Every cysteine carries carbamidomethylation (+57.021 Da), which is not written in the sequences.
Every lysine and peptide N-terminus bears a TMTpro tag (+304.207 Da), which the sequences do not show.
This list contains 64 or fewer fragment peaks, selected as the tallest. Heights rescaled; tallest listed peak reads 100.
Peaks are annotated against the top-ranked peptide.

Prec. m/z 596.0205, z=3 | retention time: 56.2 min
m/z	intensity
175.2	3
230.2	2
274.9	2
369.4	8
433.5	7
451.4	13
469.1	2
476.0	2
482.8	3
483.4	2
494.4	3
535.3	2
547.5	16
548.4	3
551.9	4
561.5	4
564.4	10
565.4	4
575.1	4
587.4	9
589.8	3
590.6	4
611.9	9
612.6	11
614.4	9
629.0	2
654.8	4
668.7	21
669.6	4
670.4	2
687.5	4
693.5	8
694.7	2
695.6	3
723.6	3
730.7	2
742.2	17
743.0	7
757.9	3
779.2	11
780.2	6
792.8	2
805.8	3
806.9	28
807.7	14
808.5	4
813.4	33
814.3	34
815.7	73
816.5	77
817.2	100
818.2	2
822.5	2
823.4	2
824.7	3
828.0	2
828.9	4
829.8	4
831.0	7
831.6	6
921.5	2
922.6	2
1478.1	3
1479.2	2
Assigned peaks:
175.2: y1
369.4: b1 2+
451.4: y3
547.5: b4 2+
564.4: y4
565.4: y4 iso1
611.9: b5 2+
668.7: b6 2+
693.5: y5
694.7: y5 iso1
742.2: b7 2+
806.9: b8 2+
822.5: y6
921.5: y7
Candidate peptides:
* KQVEELFER [0.99]
Elemental formula: C68[13C]14H134N16[15N]4O23 | Matched intensity: 22% | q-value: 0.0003 | Protein match: General transcription factor II-I (GTF2I, P78347) | Position in protein: 363-371

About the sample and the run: The sample comes from Homo sapiens. Experimental condition: strain: Ramos; material: cells. The enzyme used for digestion was trypsin. MS2 fragmentation method: CID. Fragment masses are of low resolution, good to about 0.5 m/z.